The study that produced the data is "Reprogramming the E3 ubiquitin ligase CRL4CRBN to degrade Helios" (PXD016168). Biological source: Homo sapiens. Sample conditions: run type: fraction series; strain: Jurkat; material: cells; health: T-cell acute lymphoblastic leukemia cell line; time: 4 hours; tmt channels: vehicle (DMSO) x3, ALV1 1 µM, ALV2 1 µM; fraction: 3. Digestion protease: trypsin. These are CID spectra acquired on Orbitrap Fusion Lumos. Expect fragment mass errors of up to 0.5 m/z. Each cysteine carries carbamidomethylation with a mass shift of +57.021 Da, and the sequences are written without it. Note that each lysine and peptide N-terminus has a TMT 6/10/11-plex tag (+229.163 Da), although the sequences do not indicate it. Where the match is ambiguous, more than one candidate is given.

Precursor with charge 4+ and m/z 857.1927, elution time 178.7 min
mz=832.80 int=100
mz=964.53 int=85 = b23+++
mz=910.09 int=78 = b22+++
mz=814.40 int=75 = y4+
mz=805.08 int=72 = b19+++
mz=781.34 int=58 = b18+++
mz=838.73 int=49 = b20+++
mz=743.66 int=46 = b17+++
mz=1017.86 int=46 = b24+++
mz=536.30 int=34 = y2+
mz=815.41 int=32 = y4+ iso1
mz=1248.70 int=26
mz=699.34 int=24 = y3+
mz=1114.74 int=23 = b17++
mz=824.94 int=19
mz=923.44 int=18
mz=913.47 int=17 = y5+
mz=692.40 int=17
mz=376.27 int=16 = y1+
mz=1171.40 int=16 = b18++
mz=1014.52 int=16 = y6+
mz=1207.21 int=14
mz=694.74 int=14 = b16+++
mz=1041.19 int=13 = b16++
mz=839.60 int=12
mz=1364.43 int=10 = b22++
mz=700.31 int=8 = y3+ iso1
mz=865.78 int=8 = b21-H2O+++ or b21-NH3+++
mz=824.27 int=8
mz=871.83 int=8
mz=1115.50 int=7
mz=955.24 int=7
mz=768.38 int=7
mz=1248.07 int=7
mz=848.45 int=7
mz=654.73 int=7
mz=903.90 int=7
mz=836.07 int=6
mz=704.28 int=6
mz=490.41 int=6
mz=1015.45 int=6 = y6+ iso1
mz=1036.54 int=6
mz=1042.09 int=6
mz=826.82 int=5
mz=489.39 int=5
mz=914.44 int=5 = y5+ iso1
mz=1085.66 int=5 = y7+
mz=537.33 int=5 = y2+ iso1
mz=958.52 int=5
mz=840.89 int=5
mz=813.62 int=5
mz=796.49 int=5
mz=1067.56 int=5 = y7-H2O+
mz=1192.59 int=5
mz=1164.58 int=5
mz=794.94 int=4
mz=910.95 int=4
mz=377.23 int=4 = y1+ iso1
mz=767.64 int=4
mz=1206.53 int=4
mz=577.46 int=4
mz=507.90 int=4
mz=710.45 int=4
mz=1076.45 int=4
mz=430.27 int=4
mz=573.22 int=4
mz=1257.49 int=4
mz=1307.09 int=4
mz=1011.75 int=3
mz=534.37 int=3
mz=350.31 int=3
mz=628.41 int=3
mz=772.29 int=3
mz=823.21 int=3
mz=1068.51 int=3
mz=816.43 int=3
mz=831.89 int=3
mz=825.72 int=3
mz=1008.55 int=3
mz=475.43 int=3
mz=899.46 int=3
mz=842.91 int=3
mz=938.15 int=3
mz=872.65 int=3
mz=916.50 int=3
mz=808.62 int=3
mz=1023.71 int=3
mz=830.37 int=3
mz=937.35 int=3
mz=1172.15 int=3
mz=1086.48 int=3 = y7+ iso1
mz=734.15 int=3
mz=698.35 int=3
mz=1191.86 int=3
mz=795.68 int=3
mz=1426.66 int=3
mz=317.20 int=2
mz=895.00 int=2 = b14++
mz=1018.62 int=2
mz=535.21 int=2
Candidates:
1. RVDAYDRPELSLGSYEFLATVDYCK	very strong, 99%
Mods: only the fixed ones
Chemical formula: C148[13C]8H239N35[15N]2O47S
Theoretical neutral mass: 3424.7379 Da
Mass error: +1.1 ppm
Bonds covered: 10 of 24
Taxon: Homo sapiens
Observed mass: 3424.742 Da